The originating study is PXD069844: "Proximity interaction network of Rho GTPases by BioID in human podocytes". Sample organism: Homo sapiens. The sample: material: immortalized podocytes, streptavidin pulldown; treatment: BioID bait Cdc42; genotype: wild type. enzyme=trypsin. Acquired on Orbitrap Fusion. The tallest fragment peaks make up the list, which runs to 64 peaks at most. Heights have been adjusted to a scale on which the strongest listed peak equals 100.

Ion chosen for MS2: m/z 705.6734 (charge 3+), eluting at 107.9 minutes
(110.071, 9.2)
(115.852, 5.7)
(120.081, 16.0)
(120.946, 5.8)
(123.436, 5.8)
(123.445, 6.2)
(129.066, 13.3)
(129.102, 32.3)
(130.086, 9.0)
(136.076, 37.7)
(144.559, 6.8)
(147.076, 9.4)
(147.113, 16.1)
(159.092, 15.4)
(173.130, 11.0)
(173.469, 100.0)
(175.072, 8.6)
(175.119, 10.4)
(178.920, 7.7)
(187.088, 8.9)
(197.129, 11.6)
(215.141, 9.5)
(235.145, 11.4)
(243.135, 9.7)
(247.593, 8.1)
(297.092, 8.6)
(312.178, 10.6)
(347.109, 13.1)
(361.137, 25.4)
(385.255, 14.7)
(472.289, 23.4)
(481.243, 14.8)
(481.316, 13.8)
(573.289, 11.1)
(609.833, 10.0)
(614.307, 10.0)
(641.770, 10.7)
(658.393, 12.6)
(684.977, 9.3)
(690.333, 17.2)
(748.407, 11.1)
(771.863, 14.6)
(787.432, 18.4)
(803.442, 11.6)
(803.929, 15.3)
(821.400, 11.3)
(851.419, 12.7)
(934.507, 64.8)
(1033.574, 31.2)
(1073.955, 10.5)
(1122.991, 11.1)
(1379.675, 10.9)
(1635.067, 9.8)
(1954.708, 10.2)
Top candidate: SSGEIVYC(cm)GQVFEK(cm)SPLR (more likely than not)
Observed mass: 2113.998 Da
Labelled peaks: 120.081 (Imm-F), 136.076 (Imm-Y), 147.076 (a2), 175.072 (b2), 175.119 (y1), 215.141 (int. EI-CO), 243.135 (int. EI), 361.137 (b4), 385.255 (y3), 472.289 (y4), 573.289 (b6), 609.833 (y10(2+)), 658.393 (y5), 690.333 (y11(2+)), 771.863 (y12(2+)), 787.432 (y6), 821.400 (y13(2+)), 934.507 (y7), 1033.574 (y8), 1379.675 (y11)